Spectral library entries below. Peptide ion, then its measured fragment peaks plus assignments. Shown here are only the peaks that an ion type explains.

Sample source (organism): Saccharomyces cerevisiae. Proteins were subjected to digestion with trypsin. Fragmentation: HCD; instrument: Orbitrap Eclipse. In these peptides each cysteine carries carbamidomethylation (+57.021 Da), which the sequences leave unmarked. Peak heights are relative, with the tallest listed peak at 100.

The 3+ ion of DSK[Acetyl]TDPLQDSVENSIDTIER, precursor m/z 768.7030
peak 175.120 / 35 (y1)
peak 339.203 / 16 (PLQ internal)
peak 355.162 / 45 (b3-18)
peak 373.173 / 35 (b3)
peak 454.231 / 30 (DPLQ internal)
peak 518.295 / 38 (y4)
peak 571.235 / 16 (b5-18)
peak 589.247 / 28 (b5)
peak 633.322 / 61 (y5)
peak 686.300 / 21 (b6)
peak 746.406 / 43 (y6)
peak 799.384 / 35 (b7)
peak 833.437 / 44 (y7)
peak 930.448 / 22 (y8-17)
peak 947.479 / 79 (y8)
peak 1058.514 / 17 (y9-18)
peak 1059.501 / 34 (y9-17)
peak 1076.522 / 100 (y9)
peak 1175.600 / 42 (y10)
peak 1262.626 / 18 (y11)
peak 1377.654 / 26 (y12)
Assignment confidence: 0.98

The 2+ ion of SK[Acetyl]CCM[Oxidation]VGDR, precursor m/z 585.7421
peak 126.091 / 94 (imm K(ac)-17)
peak 133.043 / 5 (imm C(cam))
peak 175.120 / 23 (y1)
peak 240.135 / 6 (b2-18)
peak 258.145 / 52 (b2)
peak 290.147 / 3 (y2)
peak 321.069 / 4 (CC internal)
peak 331.145 / 4 (K[Acetyl]C internal)
peak 347.168 / 35 (y3)
peak 390.179 / 3 (a3)
peak 418.176 / 15 (b3)
peak 425.173 / 5 (y7-64^2)
peak 425.674 / 6 (y7-64^2+i)
peak 446.237 / 19 (y4)
peak 457.171 / 12 (y7^2)
peak 468.104 / 5 (CCM[Oxidation] internal)
peak 510.222 / 3 (y8-64^2)
peak 529.274 / 9 (y5-64)
peak 542.224 / 14 (y8^2)
peak 553.742 / 3 (p-64^2)
peak 567.175 / 4 (CCM[Oxidation]V internal)
peak 593.274 / 14 (y5)
peak 689.305 / 34 (y6-64)
peak 753.303 / 35 (y6)
peak 849.334 / 100 (y7-64)
peak 913.333 / 83 (y7)
Assignment confidence: 0.99

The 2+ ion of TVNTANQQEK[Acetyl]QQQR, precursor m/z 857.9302
peak 173.129 / 49 (a2)
peak 175.119 / 24 (y1)
peak 198.087 / 7 (NT-18 internal)
peak 201.124 / 26 (b2)
peak 216.099 / 31 (NT internal)
peak 297.158 / 7 (b3-18)
peak 303.178 / 17 (y2)
peak 315.167 / 14 (b3)
peak 398.204 / 22 (b4-18)
peak 416.215 / 10 (b4)
peak 431.237 / 32 (y3)
peak 469.240 / 23 (b5-18)
peak 559.294 / 42 (y4)
peak 729.400 / 51 (y5)
peak 840.429 / 10 (y6-18)
peak 969.474 / 10 (y7-17)
peak 986.501 / 62 (y7)
peak 1097.533 / 17 (y8-17)
peak 1114.560 / 35 (y8)
peak 1211.576 / 22 (y9-17)
peak 1228.603 / 100 (y9)
peak 1299.642 / 53 (y10)
peak 1400.684 / 40 (y11)
peak 1514.732 / 23 (y12)
Assignment confidence: 0.99

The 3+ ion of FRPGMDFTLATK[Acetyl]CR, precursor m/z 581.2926
peak 175.119 / 13 (y1)
peak 287.151 / 11 (b2-17)
peak 303.656 / 6 (y4^2)
peak 304.178 / 9 (b2)
peak 318.124 / 6 (y2-17)
peak 330.168 / 5 (y5-18^2)
peak 335.150 / 16 (y2)
peak 339.174 / 4 (y5^2)
peak 401.149 / 7 (PGMD internal)
peak 426.198 / 8 (b7^2)
peak 467.716 / 10 (b8-18^2)
peak 476.722 / 10 (b8^2)
peak 488.230 / 4 (y3-17)
peak 505.256 / 27 (y3)
peak 533.263 / 3 (b9^2)
peak 533.766 / 4 (b9^2+i)
peak 589.291 / 7 (b5)
peak 606.304 / 61 (y4)
peak 659.330 / 16 (y5-18)
peak 677.341 / 100 (y5)
peak 704.319 / 45 (b6)
peak 772.413 / 8 (y6-18)
peak 790.425 / 31 (y6)
peak 823.395 / 4 (a7)
peak 851.388 / 21 (b7)
peak 891.471 / 9 (y7)
peak 924.441 / 11 (a8)
peak 934.424 / 33 (b8-18)
peak 952.436 / 28 (b8)
peak 1037.527 / 6 (a9)
peak 1038.528 / 6 (a9+i)
peak 1065.521 / 8 (b9)
peak 1136.559 / 3 (b10)
Assignment confidence: 0.99

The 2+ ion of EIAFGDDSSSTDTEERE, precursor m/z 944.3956
peak 215.140 / 78 (a2)
peak 243.135 / 42 (b2)
peak 296.161 / 35 (b3-18)
peak 314.173 / 33 (b3)
peak 433.205 / 20 (y3)
peak 663.293 / 32 (y5)
peak 778.323 / 24 (y6)
peak 879.372 / 30 (y7)
peak 966.405 / 39 (y8)
peak 1053.436 / 43 (y9)
peak 1054.438 / 44 (y9+i)
peak 1140.466 / 53 (y10)
peak 1255.497 / 59 (y11)
peak 1370.517 / 47 (y12)
peak 1427.542 / 100 (y13)
peak 1574.612 / 49 (y14)
Assignment confidence: 0.99